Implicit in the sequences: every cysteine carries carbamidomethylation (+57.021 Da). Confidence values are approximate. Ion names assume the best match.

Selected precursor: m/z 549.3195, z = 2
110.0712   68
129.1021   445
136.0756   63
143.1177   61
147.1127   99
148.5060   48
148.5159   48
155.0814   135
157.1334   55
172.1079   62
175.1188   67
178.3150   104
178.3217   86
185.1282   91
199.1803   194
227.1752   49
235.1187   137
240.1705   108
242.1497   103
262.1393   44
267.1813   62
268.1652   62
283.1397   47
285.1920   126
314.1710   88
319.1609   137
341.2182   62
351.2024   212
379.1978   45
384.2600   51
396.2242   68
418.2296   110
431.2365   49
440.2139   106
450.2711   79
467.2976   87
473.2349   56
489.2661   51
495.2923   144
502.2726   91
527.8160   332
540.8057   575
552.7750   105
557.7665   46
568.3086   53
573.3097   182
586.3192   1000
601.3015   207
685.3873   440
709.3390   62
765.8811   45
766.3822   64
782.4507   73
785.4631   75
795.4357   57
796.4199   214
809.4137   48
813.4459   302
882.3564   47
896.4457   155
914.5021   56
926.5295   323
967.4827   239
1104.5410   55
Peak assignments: y1-H2O+ 129.1021; y1+ 147.1127; b1+ 172.1079; int IQ 242.1497; y2+ 262.1393; b2-H2O+ 267.1813; b2-NH3+ 268.1652; b2+ 285.1920; y3+ 319.1609; int IQV 341.2182; b3-NH3+ 396.2242; y4+ 418.2296; int PAVGD 440.2139; y5+ 489.2661; b4-NH3+ 495.2923; parent-NH3++ 540.8057; y6-H2O+ 568.3086; y6+ 586.3192; y7+ 685.3873; y8-H2O+ 795.4357; y8-NH3+ 796.4199; y8+ 813.4459; y9+ 926.5295
Candidates, best first:
* (+43.01)-KIQVPAVGDK (prob. 0.90)
Formula: C48H84N14O15; Intensity explained: 54%; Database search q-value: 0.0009; Observed mass: 1096.624 Da; Order not fixed by the main ion series: none

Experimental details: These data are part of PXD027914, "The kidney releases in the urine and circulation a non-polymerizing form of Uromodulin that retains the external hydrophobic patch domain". Sample details: organism: Homo sapiens; method: Orbitrap Fusion Lumos, trypsin digest, EThcD. Proteins were digested with trypsin. Tandem mass spectra were obtained by HCD.